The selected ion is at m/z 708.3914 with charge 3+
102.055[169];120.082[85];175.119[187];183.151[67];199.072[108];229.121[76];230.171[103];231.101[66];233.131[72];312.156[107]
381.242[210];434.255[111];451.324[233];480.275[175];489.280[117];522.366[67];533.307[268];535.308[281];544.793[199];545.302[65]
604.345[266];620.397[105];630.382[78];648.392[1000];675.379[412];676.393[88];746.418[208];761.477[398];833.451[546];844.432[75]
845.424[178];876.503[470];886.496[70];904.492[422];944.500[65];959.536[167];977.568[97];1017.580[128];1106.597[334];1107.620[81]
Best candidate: [TMTpro]-ETLLDTELASAAAGTSLR
Assignment confidence: firm, 99%
Modifications: a TMTpro tag on the N-terminus
Elemental formula: C84[13C]7H156N22[15N]2O33
Error: +3.8 ppm
Intensity explained: 72%
Bonds covered: 13 of 17
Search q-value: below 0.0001
Source protein: FK506-binding protein 15 (Fkbp15, Q6P9Q6)
Species: Mus musculus
Residues the ladder does not order: T6-E7, G14-L17
Peaks accounted for: 102.055 immonium E, 175.119 y1, 229.121 LD internal, 231.101 TE internal, 434.255 b1, 533.307 y5, 535.308 b2, 604.345 y6, 620.397 a3, 630.382 b3-H2O, 648.392 b3, 675.379 y7, 746.418 y8, 761.477 b4, 833.451 y9, 876.503 b5, 904.492 y10, 959.536 b6-H2O, 1017.580 y11, 1106.597 b7

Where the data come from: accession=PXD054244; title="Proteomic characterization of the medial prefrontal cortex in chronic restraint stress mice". Species of origin: Mus musculus. Experimental condition: material: medial prefrontal cortex. The proteins were cleaved with trypsin. MS instrument: Orbitrap Fusion Lumos.